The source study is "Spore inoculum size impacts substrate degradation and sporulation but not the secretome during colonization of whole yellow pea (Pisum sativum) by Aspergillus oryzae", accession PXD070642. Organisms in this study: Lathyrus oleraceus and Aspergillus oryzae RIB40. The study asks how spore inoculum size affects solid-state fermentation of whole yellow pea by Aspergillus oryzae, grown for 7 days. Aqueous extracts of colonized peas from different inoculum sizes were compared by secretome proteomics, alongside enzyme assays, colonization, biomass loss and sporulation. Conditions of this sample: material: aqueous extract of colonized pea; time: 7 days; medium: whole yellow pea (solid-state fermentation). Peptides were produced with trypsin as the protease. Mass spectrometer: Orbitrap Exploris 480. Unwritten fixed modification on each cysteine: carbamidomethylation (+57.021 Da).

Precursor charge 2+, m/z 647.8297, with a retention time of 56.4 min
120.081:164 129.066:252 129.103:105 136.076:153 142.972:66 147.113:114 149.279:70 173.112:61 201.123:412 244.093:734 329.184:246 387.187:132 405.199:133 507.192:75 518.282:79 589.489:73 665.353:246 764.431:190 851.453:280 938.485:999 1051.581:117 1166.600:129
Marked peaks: 147.113 is y1 +K | 405.199 is y3 +EE | 518.282 is y4 +I | 665.353 is y5 +F | 851.453 is y7 +SV | 938.485 is y8 +S | 1051.581 is y9 +I | 1166.600 is y10 +D | 129.066 is b2 +GA | 244.093 is b3 +D | 129.103 is y1-H2O | 387.187 is y3-H2O | 201.123 is internal-IS | 120.081 is Imm-F
Match: GADISSVFIEEK, near certain
Chemical formula: C57H91N13O21; Cleavages seen: 8 of 11; Protein match: Probable arabinogalactan endo-beta-1,4-galactanase A (galA, Q2UN61); Residues: 22-33; Organism: Aspergillus oryzae; Neutral mass: 1293.645 Da; Residues whose order the peaks leave open: G1-A2, S6-V7